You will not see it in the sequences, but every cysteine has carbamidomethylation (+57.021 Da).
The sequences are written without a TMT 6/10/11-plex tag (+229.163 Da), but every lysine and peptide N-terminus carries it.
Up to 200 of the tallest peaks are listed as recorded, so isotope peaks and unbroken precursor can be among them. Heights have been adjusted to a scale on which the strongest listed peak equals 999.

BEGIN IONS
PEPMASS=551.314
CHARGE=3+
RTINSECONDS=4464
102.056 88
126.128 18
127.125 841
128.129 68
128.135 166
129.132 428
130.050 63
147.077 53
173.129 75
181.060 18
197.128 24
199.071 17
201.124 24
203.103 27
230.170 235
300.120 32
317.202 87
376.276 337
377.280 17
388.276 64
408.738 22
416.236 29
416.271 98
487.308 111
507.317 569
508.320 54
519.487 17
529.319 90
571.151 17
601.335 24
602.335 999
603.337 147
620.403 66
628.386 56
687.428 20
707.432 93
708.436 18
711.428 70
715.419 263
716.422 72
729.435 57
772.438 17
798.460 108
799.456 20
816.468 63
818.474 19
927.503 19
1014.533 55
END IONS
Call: SVADLTESIMK
How sure: 99%
Mods: only the fixed ones
Molecular formula: C66[13C]8H128N14[15N]2O23S
Matched intensity: 89%
Bond coverage: 10 of 10
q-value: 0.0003
Protein's organism: Danio rerio
Measured neutral mass: 1650.920 Da
Residues the ladder does not order: none
Peak labels:
102.056 → immonium E
126.128 → reporter
127.125 → reporter
128.129 → reporter
128.135 → reporter
129.132 → reporter
173.129 → int. SI-CO
201.124 → int. SI
230.170 → cleaved tag
317.202 → b1
376.276 → y1
377.280 → y1 M+1
388.276 → a2
416.271 → b2
487.308 → b3
507.317 → y2
508.320 → y2 M+1
602.335 → b4
603.337 → b4 M+1
620.403 → y3
687.428 → a5
707.432 → y4
708.436 → y4 M+1
715.419 → b5
716.422 → b5 M+1
798.460 → b6-H2O
799.456 → b6-H2O M+1
816.468 → b6
927.503 → b7-H2O
1014.533 → b8-H2O

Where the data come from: The analysed material came from Danio rerio. The protease used was trypsin. MS used: Q Exactive.